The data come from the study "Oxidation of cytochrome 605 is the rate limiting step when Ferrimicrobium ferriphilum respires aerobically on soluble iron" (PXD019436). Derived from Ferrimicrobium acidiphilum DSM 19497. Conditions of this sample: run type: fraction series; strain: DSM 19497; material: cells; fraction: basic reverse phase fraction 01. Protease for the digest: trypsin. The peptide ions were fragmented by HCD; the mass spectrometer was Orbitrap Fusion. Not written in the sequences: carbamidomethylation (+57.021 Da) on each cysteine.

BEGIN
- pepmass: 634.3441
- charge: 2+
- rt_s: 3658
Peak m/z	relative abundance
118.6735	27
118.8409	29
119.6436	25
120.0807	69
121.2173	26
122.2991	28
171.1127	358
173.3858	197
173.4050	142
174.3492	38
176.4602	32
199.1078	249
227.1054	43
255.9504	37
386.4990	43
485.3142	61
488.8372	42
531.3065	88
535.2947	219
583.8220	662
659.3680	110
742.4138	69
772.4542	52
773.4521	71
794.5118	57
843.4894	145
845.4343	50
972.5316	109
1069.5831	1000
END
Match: TPPEAIQGWLR, secure
Elemental formula: C58H90N16O16
Calculated monoisotopic mass: 1266.6721 Da
Explained intensity: 74%
Backbone bonds with an ion: 7 of 10
Specificity: one end was not made by the enzyme
Stretches of unproven order: G8-R11
Annotation: a2 (171.1127), b2 (199.1078), internal PE (227.1054), y4 (531.3065), y9²⁺ (535.2947), y10²⁺ (583.8220), y5 (659.3680), y6 (772.4542), y7 (843.4894), y8 (972.5316), y9 (1069.5831)